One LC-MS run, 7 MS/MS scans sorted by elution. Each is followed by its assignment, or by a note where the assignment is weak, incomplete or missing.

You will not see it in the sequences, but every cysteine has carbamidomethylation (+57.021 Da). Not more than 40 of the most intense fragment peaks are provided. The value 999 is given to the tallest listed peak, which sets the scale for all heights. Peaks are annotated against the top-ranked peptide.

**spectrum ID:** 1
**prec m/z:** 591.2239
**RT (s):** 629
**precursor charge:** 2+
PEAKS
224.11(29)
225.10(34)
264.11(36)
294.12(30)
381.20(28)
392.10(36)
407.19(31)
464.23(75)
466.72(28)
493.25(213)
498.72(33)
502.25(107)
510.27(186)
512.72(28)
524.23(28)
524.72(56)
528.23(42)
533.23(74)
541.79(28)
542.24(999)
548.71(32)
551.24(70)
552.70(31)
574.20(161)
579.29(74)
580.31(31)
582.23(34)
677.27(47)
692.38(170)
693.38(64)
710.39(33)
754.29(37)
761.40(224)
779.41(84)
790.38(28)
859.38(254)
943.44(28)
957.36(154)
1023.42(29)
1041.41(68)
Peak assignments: y4 = 510.27 | y5 +S[Phospho] = 677.27 | y7 +S[Phospho]L = 957.36 | b2 +SH = 225.10 | y4-NH3 = 493.25 | y5-H3PO4 = 579.29 | y6-H3PO4 = 692.38 | y7-H3PO4 = 859.38 | y8-H3PO4^2+ = 498.72 | b5-H3PO4 = 574.20 | p-H3PO4^2+ = 542.24
Peptide: SHS[Phospho]LS[Phospho]PTHR
Confidence in the match: 0.98
Matched intensity: 62%
Protein match: Centrosomal protein of 112 kDa (CEP112, Q8N8E3)
Precursor neutral mass: 1180.433 Da

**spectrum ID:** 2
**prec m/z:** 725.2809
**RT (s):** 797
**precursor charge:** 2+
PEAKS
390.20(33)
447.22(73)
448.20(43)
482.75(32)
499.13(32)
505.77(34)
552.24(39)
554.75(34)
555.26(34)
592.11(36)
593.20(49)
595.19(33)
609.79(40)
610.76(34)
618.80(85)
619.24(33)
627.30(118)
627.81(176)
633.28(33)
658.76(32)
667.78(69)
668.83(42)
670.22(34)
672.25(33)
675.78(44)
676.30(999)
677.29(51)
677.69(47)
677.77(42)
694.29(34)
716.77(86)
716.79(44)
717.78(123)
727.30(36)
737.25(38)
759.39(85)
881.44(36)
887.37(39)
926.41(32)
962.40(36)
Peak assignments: y3 +ENK = 390.20 | y4 +G = 447.22 | y7 +PSK = 759.39 | y8 +S[Phospho] = 926.41 | y11^2+ +QS[Phospho]L = 667.78 | y10-H3PO4^2+ = 554.75 | y11-H2O^2+ = 658.76 | b5-H3PO4 = 593.20 | b9-H3PO4 = 962.40 | p-H3PO4^2+ = 676.30 | p-NH3^2+ = 716.77
Peptide: DQS[Phospho]LS[Phospho]PSKGENK
Confidence in the match: 0.98
Matched intensity: 51%
Protein match: Membrane-associated guanylate kinase, WW and PDZ domain-containing protein 3 (MAGI3, Q5TCQ9)
Precursor neutral mass: 1448.547 Da

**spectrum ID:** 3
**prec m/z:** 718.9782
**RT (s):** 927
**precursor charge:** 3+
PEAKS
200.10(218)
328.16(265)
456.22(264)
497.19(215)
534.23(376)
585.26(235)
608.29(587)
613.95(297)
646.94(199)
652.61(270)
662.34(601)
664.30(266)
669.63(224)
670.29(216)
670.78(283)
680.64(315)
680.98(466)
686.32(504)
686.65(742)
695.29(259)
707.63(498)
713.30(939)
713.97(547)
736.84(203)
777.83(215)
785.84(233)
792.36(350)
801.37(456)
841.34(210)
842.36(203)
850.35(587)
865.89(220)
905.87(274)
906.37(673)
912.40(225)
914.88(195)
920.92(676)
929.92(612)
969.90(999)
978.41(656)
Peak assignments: y4 = 534.23 | y5 +K = 662.34 | y13^2+ = 785.84 | y14^2+ +E = 850.35 | y16^2+ +QQ = 978.41 | y16^3+ = 652.61 | y17^3+ +Q = 695.29 | b2 +AQ = 200.10 | b3 +Q = 328.16 | b4 +Q = 456.22 | b5 +E = 585.26 | b7 +EQ = 842.36 | y11-H3PO4^2+ = 608.29 | y13-H3PO4^2+ = 736.84 | y14-H3PO4^2+ = 801.37 | y14-H2O^2+ = 841.34 | y15-NH3^2+ = 905.87 | y16-NH3^2+ = 969.90 | p-H3PO4^3+ = 686.32 | p-NH3^3+ = 713.30 | p-H3PO4^3+ 13C = 686.65
Peptide: AQQQEEQGS[Phospho]VNDVKEEEK
Confidence in the match: 0.90
Matched intensity: 58%
Protein match: Ribosomal biogenesis protein LAS1L (LAS1L, Q9Y4W2)
Precursor neutral mass: 2153.913 Da

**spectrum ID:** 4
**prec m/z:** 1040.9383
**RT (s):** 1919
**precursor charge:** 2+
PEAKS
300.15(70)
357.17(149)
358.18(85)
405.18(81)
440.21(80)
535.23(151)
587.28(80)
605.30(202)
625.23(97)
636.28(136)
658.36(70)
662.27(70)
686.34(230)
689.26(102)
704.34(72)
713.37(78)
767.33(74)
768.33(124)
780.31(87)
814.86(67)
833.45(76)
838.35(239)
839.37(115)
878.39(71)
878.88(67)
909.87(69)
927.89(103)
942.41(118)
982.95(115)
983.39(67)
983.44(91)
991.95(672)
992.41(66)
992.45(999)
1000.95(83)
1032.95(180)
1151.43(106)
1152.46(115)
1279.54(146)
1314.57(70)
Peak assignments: y5 = 535.23 | y6 +T = 636.28 | y7 +M = 767.33 | y8 +A = 838.35 | y12^2+ = 689.26 | b3 +VQE = 357.17 | b5 +FT = 605.30 | b11 = 1314.57 | y11-H3PO4 = 1151.43 | y12-H3PO4 = 1279.54 | y14-H2O^2+ = 780.31 | y16-H3PO4^2+ = 878.39 | y17-H3PO4^2+ = 942.41 | b5-H2O = 587.28 | b6-H2O = 686.34 | p-H3PO4^2+ = 991.95 | internal QEF = 405.18 | p-H3PO4^2+ 13C = 992.45
Peptide: VQEFTVKS[Phospho]EDAMTGDTDK
Confidence in the match: 0.99
Matched intensity: 65%
Protein match: Isoform 2 of Ankyrin-3 (ANK3, Q12955-4)
Precursor neutral mass: 2079.862 Da

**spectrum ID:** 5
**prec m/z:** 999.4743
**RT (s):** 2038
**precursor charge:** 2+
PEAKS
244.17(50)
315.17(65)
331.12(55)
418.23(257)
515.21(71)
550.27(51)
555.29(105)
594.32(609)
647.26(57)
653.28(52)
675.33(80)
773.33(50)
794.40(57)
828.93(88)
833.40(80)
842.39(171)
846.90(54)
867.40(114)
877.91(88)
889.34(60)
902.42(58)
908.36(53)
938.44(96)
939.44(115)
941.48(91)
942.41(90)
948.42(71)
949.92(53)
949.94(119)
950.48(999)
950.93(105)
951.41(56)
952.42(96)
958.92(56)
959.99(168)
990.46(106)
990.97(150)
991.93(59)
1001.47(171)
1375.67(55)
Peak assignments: y4 = 418.23 | y9 = 867.40 | y10 +A = 938.44 | y17^2+ = 842.39 | y18^2+ +A = 877.91 | b3 +KDA = 315.17 | y7-H2O = 675.33 | y15-H3PO4 = 1375.67 | y17-H2O^2+ = 833.40 | y18-H3PO4^2+ = 828.93 | b6-H3PO4 = 594.32 | p-H3PO4^2+ = 950.48 | p-H2O^2+ = 990.46 | p-NH3^2+ = 990.97
Peptide: KDAPIS[Phospho]PASIASSSSTPSSK
Confidence in the match: 0.75
Other contenders: KDAPISPAS[Phospho]IASSSSTPSSK [0.15]
Protein match: Transducin-like enhancer protein 4 (TLE4, Q04727)
Precursor neutral mass: 1996.934 Da

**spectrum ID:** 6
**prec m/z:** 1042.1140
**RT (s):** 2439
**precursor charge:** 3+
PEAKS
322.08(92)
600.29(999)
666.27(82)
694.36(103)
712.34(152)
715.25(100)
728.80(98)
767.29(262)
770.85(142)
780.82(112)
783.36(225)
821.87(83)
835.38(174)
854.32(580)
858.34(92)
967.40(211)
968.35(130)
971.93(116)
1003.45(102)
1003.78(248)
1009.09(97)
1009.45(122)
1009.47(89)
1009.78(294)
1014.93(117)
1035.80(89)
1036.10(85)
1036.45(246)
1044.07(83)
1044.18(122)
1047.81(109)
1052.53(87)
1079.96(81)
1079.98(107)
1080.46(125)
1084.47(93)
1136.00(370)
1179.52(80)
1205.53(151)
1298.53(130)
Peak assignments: y5 = 600.29 | y6 +S[Phospho] = 767.29 | y7 +S = 854.32 | y8 +I = 967.40 | b6 = 712.34 | b14^2+ = 770.85 | b15^2+ +E = 835.38 | b19^2+ = 1014.93 | b21^2+ +EI = 1136.00 | b22^2+ +S = 1179.52 | y24-NH3^2+ = 1298.53 | p-H3PO4^3+ = 1009.45 | p-H2O^3+ = 1036.10 | p-NH3^3+ = 1036.45 | p-H3PO4^3+ 13C = 1009.78
Peptide: CHTLLSPVTEESGEEGTNSEISS[Phospho]PPACR
Confidence in the match: 0.90
Matched intensity: 58%
Protein match: Nesprin-1 (SYNE1, Q8NF91)
Precursor neutral mass: 3123.320 Da

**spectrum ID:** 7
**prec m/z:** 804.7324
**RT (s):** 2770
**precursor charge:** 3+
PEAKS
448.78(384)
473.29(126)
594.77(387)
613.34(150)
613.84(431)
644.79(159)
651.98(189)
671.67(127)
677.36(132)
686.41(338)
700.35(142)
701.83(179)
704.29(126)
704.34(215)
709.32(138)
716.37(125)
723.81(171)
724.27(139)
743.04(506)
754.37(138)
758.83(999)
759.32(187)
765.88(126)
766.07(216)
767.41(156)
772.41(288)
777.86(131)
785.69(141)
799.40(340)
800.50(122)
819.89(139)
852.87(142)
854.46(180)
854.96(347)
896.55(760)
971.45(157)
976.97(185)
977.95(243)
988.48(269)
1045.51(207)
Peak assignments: y6 = 686.41 | y8 +PL = 896.55 | y8^2+ = 448.78 | y12^2+ = 677.36 | y15^2+ +PEK = 854.46 | b10^2+ = 594.77 | b13^2+ +PCA = 758.83
Peptide: S[Phospho]VHISTPEKEPCAPLTIPSIR
Confidence in the match: 0.45
Other contenders: SVHIS[Phospho]TPEKEPCAPLTIPSIR [0.25]; SVHIST[Phospho]PEKEPCAPLTIPSIR [0.20]
Protein match: Protein ITPRID2 (ITPRID2, P28290)
Precursor neutral mass: 2411.175 Da

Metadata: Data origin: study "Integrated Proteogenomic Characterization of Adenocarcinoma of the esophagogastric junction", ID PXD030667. In terms of species, the sample is from Homo sapiens. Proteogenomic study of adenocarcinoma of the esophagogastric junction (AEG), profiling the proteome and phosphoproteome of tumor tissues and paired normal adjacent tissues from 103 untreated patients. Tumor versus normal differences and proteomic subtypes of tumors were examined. Protease: trypsin. Tandem mass spectra were obtained on autoflex.